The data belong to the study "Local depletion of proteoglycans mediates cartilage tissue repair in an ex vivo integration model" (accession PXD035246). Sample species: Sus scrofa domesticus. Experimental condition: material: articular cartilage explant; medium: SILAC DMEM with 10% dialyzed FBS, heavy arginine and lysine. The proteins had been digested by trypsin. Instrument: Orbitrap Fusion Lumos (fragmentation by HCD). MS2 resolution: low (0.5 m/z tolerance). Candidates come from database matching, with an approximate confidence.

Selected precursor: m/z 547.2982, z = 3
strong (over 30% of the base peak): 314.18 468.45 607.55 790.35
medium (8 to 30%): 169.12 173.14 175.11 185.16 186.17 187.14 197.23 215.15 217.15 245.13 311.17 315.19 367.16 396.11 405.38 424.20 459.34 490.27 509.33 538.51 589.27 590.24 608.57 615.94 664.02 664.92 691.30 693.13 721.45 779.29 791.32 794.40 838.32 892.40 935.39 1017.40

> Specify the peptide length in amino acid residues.
The peptide has 15 residues.

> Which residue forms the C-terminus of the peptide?
It is arginine (R).

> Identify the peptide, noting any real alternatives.
#1 VDVIPVNLPGEHGQR[Label:13C(6)15N(4)] (very strong)

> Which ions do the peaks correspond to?
185.16 (y1) | 187.14 (a2) | 215.15 (b2) | 314.18 (b3) | 396.11 (y7++) | 405.38 (y11+++) | 490.27 (y4-NH3) | 509.33 (y9++) | 607.55 (y11++) | 664.02 (y12++) | 790.35 (y7) | 791.32 (y7 M+1) | 1017.40 (y9)

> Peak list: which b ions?
b2 and b3.

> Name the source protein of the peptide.
Fibronectin (FN1, A0A8D1VDG8), residues 940 to 954; number of other genes with the same peptide: 9.

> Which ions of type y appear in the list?
y1, y7, y9, y11 and y12.

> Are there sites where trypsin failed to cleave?
No, none.